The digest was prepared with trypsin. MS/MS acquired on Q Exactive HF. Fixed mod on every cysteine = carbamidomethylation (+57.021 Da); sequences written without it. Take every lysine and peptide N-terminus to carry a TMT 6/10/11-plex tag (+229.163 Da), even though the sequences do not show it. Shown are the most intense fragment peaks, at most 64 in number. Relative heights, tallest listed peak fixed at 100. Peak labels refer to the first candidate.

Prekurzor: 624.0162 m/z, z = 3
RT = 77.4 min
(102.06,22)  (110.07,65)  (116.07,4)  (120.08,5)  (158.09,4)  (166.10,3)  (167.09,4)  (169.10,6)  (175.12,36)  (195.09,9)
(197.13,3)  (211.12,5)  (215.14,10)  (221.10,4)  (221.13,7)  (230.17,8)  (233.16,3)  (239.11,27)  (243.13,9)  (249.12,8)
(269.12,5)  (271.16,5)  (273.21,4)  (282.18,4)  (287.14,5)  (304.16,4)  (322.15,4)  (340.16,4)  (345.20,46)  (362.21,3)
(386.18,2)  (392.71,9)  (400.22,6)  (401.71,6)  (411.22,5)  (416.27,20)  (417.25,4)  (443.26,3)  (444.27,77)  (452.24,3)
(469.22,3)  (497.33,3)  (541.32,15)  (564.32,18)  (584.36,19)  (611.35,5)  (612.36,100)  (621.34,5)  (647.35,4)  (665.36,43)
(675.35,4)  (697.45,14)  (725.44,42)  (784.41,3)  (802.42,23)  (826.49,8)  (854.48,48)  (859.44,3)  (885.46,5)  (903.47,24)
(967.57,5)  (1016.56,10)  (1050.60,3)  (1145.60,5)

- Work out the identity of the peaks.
  y1+ 175.12 | y2+ 304.16 | y3+ 417.25 | y4+ 564.32 | y5+ 665.36 | y6+ 802.42 | y6++ 401.71 | y7+ 903.47 | y7++ 452.24 | y8+ 1016.56 | y9+ 1145.60 | b1+ 345.20 | b2+ 444.27 | b3+ 541.32 | b4+ 612.36 | b5+ 725.44 | b6+ 854.48 | b7+ 967.57 | y1-NH3+ 158.09 | y2-NH3+ 287.14 | y3-NH3+ 400.22 | y5-H2O+ 647.35 | y6-H2O+ 784.41 | y6-H2O++ 392.71 | y7-H2O+ 885.46 | y10-NH3++ 621.34 | b8-H2O+ 1050.60 | a2+ 416.27 | a4+ 584.36 | a5+ 697.45 | a6+ 826.49 | internal PA 169.10 | internal VP 197.13 | internal TH-CO 211.12 | internal IT 215.14 | internal TH-H2O 221.10 | internal TF-CO 221.13 | internal TH 239.11 | internal LE 243.13 | internal TF 249.12 | internal PAL 282.18 | internal THT-H2O 322.15 | internal THT 340.16 | internal TFL 362.21 | internal HTF 386.18 | internal PALE 411.22 | immonium E 102.06 | immonium H 110.07 | immonium F 120.08 | whole tag 230.17

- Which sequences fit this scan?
  DVPALEITHTFLER [confident]

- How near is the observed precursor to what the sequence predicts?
  Taking 624.0139 as the calculated m/z, the error equals +3.7 ppm.

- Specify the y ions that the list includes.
  y1, y2, y3, y4, y5, y6, y7, y8 and y9.

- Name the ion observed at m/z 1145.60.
  That peak, m/z 1145.60, is y9+: the last 9 residues (EITHTFLER), charge 1+.

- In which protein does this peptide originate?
  Amine oxidase [flavin-containing] A (Maoa, Q64133), residues 480 to 493.